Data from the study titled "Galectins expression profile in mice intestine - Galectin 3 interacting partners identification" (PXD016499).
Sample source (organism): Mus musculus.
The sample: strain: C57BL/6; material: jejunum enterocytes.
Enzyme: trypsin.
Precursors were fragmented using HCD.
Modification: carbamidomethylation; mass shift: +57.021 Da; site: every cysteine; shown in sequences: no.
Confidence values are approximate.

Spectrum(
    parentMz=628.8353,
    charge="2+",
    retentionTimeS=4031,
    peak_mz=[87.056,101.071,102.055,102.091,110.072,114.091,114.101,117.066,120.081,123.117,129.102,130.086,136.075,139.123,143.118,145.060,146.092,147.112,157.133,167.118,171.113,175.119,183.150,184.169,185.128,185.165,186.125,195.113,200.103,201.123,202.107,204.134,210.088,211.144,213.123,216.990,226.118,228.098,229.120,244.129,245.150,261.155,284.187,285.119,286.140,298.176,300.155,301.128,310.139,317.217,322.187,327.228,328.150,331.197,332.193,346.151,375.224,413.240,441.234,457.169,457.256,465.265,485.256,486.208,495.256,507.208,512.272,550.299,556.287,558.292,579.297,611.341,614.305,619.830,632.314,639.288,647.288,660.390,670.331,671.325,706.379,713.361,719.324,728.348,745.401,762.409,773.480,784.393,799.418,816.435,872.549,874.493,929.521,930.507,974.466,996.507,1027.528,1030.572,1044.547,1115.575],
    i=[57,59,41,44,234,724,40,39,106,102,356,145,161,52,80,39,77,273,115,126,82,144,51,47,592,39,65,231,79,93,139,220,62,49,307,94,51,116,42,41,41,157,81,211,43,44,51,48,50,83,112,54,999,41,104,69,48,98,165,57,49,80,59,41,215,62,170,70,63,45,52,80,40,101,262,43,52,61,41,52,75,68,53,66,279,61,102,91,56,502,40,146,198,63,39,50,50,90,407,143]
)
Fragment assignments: 328.150 [b3] | 114.091 [a1] | 185.128 [a2] | 816.435 [y7] | 1044.547 [y9] | 129.102 [y1-H2O] | 213.123 [b2] | 745.401 [y6] | 147.112 [y1] | 632.314 [y5] | 110.072 [imm H] | 195.113 [b2-H2O] | 495.256 [y4] | 929.521 [y8] | 512.272 [b5] | 441.234 [b4] | 136.075 [imm Y] | 261.155 [y2] | 130.086 [y1-NH3] | 1115.575 [y10] | 322.187 [int ALH] | 332.193 [y3] | 619.830 [parent-H2O(2+)] | 413.240 [a4] | 201.123 [int DI-CO] | 465.265 [y8(2+)] | 762.409 [b7] | 87.056 [imm N] | 799.418 [y7-NH3] | 300.155 [a3] | 996.507 [b9] | 310.139 [b3-H2O] | 1027.528 [y9-NH3] | 301.128 [int HY] | 558.292 [y10(2+)] | 229.120 [int DI] | 486.208 [int HYAN] | 244.129 [y2-NH3]
First choice: [Acetyl]-VADIALHYANK
Match confidence: probable
Formula: C57H89N15O17
Precursor mass error: -0.0 ppm
Backbone bonds with an ion: 10 of 10
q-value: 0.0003
Residues whose order the peaks leave open: none